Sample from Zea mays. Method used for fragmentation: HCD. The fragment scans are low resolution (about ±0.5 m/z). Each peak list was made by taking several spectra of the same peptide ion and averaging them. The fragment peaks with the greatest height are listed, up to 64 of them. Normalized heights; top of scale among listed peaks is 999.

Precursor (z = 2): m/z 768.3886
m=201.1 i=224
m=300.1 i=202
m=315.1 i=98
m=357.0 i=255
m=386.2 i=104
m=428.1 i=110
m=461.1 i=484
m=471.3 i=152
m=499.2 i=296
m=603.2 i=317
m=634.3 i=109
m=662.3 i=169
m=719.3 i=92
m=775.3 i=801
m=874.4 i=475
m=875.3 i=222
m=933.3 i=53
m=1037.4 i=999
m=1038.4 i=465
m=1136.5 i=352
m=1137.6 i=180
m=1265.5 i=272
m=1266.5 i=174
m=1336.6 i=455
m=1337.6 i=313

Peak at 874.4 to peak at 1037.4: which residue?
They sit 163.0 apart, and that matches tyrosine (Y) (residue mass 163.1).

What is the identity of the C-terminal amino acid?
K, that is, lysine.

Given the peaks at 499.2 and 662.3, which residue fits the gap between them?
The gap is 163.1, which matches tyrosine (Y), residue mass 163.1.

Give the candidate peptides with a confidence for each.
AKAEVYVGDAAGQEK
Reliability: 99%
Alternatives: none in contention

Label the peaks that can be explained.
386.2 y3-H2O
461.1 y4
471.3 a5
499.2 b5
603.2 y6
634.3 a6
662.3 b6
775.3 y8
874.4 y9
875.3 y9 13C
933.3 b9
1037.4 y10
1038.4 y10 13C
1136.5 y11
1137.6 y11 13C
1265.5 y12
1266.5 y12 13C
1336.6 y13
1337.6 y13 13C

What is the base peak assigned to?
Ion y10 is the peak at m/z 1037.4: the last 10 residues (YVGDAAGQEK), charge 1+.

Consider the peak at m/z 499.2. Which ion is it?
At m/z 499.2: b5, corresponding to the first 5 residues (AKAEV), charge 1+.

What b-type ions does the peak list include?
b5, b6 and b9.